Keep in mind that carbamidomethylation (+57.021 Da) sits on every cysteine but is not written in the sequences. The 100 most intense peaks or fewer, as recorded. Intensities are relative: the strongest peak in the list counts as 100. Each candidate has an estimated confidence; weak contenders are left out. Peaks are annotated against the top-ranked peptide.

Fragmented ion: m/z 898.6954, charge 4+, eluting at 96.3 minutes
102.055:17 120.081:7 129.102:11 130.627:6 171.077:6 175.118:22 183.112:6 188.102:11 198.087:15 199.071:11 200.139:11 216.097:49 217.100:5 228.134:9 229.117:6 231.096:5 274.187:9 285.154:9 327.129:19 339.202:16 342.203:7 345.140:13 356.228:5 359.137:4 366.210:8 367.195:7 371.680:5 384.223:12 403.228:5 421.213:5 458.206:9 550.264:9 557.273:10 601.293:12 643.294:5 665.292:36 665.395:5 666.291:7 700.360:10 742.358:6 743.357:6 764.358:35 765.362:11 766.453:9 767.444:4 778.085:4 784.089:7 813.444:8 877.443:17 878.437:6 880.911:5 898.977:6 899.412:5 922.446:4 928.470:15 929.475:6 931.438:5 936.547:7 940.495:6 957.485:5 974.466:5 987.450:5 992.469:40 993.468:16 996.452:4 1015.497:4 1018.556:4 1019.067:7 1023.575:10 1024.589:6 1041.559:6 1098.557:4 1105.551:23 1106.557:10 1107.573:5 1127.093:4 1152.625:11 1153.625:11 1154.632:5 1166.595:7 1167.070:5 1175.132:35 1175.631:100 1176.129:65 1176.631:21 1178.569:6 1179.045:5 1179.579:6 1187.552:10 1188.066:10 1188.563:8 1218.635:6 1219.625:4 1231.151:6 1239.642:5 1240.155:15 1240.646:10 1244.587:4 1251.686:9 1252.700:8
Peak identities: 102.055 immonium E; 120.081 immonium F; 175.118 y(1); 200.139 a(2); 228.134 b(2); 274.187 y(2); 285.154 b(3); 342.203 internal LLD; 356.228 a(4); 359.137 internal PNM[+15.9949]; 366.210 b(4)-H2O; 367.195 b(4)-NH3; 384.223 b(4); 403.228 y(3); 458.206 internal VPNM[+15.9949]; 550.264 y(4); 557.273 internal PNM[+15.9949]VV; 601.293 y(5)-CH4SO; 665.292 y(5); 666.291 y(5) M+1; 700.360 y(6)-CH4SO; 742.358 b(7); 764.358 y(6); 765.362 y(6) M+1; 813.444 y(7)-CH4SO; 877.443 y(7); 880.911 y(15)-NH3²⁺; 928.470 y(8)-CH4SO; 929.475 y(8)-CH4SO M+1; 940.495 b(9); 957.485 b(17)²⁺; 974.466 y(8)-H2O; 992.469 y(8); 993.468 y(8) M+1; 1041.559 y(9)-CH4SO; 1105.551 y(9); 1106.557 y(9) M+1; 1154.632 y(10)-CH4SO; 1179.045 b(21)-NH3²⁺; 1187.552 b(21)²⁺; 1218.635 y(10)
First choice: QVGVPNM[+15.9949]VVFLNKEDQVDDTELLDLVDM[+15.9949]EVR (very high)
Modifications: oxidation on M7 and oxidation on M28
Elemental formula: C154H251N39O55S2
Calculated monoisotopic mass: 3590.7484 Da
Matched intensity: 41%
Neutral mass: 3590.752 Da
Stretches of unproven order: Q1-V2, P5-M7, F10-V17, D18-E21

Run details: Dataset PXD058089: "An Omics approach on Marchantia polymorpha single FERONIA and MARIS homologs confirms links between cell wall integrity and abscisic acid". Taxonomy: Marchantia polymorpha. The sample: run type: fraction series; material: thallus with rhizoids; pooled conditions: Tak-1, Tak-2, Mpfer-1, Mpmri-1; extract: strong cation exchange fractionation; fraction: SCX fraction 7. Cleavage enzyme: trypsin. Recorded with HCD fragmentation (instrument: Q Exactive Plus).